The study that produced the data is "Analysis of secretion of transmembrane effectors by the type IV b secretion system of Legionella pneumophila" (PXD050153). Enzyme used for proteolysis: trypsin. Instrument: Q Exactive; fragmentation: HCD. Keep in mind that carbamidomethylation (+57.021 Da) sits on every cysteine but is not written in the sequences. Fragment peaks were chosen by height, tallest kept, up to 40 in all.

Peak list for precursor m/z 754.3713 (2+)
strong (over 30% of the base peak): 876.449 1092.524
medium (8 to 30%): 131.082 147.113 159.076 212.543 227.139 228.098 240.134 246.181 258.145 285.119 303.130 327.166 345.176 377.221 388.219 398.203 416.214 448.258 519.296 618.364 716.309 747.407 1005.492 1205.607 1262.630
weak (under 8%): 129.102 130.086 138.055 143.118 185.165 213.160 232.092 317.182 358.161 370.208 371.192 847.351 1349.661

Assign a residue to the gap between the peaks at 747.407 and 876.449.
Here the gap is 129.042, a match for glutamate (E) with its residue mass of 129.043.

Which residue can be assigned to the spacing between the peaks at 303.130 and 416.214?
Delta = 113.084; match: leucine or isoleucine (L/I) (residue mass 113.084).

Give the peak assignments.
y10: 1092.524
y8: 876.449
y9: 1005.492
y5: 519.296
a5: 388.219
b4-H2O: 285.119
y4: 448.258
y7: 747.407
y3: 377.221
y1: 147.113
b4: 303.130
b2: 159.076
y2: 246.181
y6: 618.364
b3-H2O: 228.098
int SGL: 258.145
b5: 416.214
int SSGL: 345.176
b5-H2O: 398.203
y12: 1262.630
int SGL-H2O: 240.134
a2: 131.082
y11: 1205.607
int EEV: 358.161
y1-NH3: 130.086
int EVAA: 371.192
y1-H2O: 129.102
int SSG: 232.092
y13: 1349.661

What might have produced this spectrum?
ASSGLSEEEVAAMVK
Estimated probability: 99%